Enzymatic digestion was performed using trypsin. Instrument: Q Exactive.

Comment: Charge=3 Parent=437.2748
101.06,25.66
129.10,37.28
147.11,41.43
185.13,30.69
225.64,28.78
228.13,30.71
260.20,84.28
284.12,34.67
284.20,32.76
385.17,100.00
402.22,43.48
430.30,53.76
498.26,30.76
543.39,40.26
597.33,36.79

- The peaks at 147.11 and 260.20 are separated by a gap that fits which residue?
  The difference is 113.09, which corresponds to leucine or isoleucine (L/I), residue mass 113.08.

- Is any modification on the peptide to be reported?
  No reportable modification.

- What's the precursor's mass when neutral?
  Applying (m/z − 1.00728) × 3 yields 1308.803 Da.

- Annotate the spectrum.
  129.10: y1-H2O, 147.11: y1, 185.13: internal AI, 260.20: y2, 284.12: internal PDA, 284.20: internal AIV, 385.17: b4, 430.30: y4, 498.26: b5, 543.39: y5, 597.33: b6

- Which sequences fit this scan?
  TPDAIVAVLAVLK [very strong]

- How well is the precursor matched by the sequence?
  The theoretical m/z is 437.2745, which gives an error of +0.7 ppm.